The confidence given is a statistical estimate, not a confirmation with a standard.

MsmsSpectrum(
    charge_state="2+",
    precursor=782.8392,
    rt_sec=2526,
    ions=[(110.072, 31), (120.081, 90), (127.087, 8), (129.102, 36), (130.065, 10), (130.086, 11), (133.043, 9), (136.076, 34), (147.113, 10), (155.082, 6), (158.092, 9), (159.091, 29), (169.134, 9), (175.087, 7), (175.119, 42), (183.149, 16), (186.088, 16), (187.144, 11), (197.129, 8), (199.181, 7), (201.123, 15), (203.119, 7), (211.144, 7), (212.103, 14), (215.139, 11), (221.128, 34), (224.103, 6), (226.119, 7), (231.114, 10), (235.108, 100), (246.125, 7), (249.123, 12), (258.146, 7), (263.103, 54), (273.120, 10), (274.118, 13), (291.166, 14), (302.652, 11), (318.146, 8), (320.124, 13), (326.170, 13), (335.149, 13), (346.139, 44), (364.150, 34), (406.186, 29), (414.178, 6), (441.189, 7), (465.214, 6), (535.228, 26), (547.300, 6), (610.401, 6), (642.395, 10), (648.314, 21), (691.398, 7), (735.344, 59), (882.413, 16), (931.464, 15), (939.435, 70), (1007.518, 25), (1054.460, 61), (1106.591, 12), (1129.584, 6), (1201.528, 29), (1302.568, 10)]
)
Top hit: DFTFDGFSIEAC[+57.0215]R
Est. probability: 99%
Mods: carbamidomethylation on C12
Elemental formula: C69H97N17O23S
Calculated monoisotopic mass: 1563.6664 Da
Mass error: -1.6 ppm
Observed mass: 1563.664 Da
Peptide ends: one end was not made by the enzyme
Residues whose order the peaks leave open: D1-F2
Fragment annotation:
m/z 120.08: imm(F)
m/z 133.04: imm(C(cam))
m/z 158.09: y1-NH3
m/z 175.12: y1
m/z 201.12: int. SI
m/z 221.13: int. FT-CO
m/z 231.11: int. FT-H2O
m/z 235.11: a2
m/z 249.12: int. FT
m/z 263.10: b2
m/z 320.12: int. FDG
m/z 335.15: y2
m/z 346.14: b3-H2O
m/z 364.15: b3
m/z 406.19: y3
m/z 535.23: y4
m/z 648.31: y5
m/z 735.34: y6
m/z 882.41: y7
m/z 939.44: y8
m/z 1054.46: y9
m/z 1201.53: y10
m/z 1302.57: y11

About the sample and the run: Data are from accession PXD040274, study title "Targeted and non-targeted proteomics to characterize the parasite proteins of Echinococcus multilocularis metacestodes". The sample analysed here came from Echinococcus multilocularis. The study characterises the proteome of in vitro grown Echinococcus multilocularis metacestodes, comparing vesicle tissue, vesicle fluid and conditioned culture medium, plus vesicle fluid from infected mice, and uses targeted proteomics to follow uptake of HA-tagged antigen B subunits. Conditions of this sample: material: metacestode vesicle tissue; method: nanoLC C18, Q Exactive, data-dependent label-free. Digestion: trypsin. Fragmentation: HCD.